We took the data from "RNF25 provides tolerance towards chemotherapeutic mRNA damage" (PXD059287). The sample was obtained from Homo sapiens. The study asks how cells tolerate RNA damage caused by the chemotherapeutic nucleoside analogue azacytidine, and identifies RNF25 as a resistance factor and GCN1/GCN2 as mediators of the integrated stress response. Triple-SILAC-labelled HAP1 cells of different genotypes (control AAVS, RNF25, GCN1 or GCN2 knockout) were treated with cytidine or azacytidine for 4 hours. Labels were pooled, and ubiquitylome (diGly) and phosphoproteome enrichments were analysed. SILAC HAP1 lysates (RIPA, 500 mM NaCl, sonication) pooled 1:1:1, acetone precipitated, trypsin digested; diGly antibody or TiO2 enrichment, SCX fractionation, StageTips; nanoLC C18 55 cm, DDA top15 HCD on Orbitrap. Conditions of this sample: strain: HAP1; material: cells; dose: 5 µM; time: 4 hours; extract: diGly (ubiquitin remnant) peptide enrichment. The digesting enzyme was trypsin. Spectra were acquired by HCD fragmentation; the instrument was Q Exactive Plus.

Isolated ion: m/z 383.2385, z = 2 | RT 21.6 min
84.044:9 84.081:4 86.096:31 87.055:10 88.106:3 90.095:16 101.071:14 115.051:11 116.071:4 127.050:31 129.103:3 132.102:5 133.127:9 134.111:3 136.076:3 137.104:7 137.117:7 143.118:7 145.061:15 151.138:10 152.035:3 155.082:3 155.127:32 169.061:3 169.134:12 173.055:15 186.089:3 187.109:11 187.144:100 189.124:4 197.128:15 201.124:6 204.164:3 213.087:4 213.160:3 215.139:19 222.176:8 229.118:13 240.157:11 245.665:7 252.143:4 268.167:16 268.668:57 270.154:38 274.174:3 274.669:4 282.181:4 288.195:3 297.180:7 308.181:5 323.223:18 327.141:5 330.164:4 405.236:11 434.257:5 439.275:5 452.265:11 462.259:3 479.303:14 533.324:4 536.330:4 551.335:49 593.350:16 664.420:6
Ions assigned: 151.138 (y1); 222.176 (y2); 323.223 (y3); 452.265 (y4); 551.335 (y5); 664.420 (y6); 215.139 (b2); 133.127 (y1-H2O); 134.111 (y1-NH3); 204.164 (y2-H2O); 434.257 (y4-H2O); 533.324 (y5-H2O); 197.128 (b2-H2O); 187.144 (a2); 330.164 (internal-VET); 84.044 (imm E-H2O); 86.096 (imm L/I)
Potential peptides:
1. TLVETAK(+4.03) | 0.99
Mods: a SILAC label on K7; Mass error: +5.6 ppm; Share of listed intensity explained: 39%; Protein match: PRELI domain-containing protein 1, mitochondrial (PRELID1, Q9Y255); Order not shown by the fragments: none